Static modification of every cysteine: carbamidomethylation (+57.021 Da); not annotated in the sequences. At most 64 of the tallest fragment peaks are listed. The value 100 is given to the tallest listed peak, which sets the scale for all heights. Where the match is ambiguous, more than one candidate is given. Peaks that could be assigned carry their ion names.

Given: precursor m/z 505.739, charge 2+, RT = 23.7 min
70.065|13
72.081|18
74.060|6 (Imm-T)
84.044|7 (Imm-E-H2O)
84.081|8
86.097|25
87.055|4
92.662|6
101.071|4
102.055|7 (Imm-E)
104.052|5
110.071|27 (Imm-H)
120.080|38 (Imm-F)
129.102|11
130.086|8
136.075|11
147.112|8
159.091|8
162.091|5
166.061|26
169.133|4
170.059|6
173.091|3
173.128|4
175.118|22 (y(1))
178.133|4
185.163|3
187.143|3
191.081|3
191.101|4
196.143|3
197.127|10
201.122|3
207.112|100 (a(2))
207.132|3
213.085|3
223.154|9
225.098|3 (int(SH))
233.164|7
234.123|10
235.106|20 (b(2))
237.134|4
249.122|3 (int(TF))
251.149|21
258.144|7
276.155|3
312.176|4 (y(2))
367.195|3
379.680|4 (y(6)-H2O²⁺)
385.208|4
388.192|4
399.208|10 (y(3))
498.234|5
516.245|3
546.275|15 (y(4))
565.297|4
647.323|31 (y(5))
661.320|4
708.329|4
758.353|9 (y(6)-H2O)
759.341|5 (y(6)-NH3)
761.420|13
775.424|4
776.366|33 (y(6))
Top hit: SFETFSHR
Confidence in the match: 0.99
Modified residues: none | Monoisotopic mass: 1009.4617 Da | From protein: Aldehyde dehydrogenase, dimeric NADP-preferring (ALDH3A1, P30838) | Protein positions: 418-425 | Observed mass: 1009.463 Da

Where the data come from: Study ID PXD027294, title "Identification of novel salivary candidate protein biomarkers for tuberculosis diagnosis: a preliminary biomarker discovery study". The sample analysed here came from Homo sapiens. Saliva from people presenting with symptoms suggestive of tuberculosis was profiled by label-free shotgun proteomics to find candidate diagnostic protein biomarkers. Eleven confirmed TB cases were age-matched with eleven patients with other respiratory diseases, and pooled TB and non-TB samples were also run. Sample conditions: material: saliva. The digestion used trypsin. Spectra from Q Exactive, fragmentation method HCD.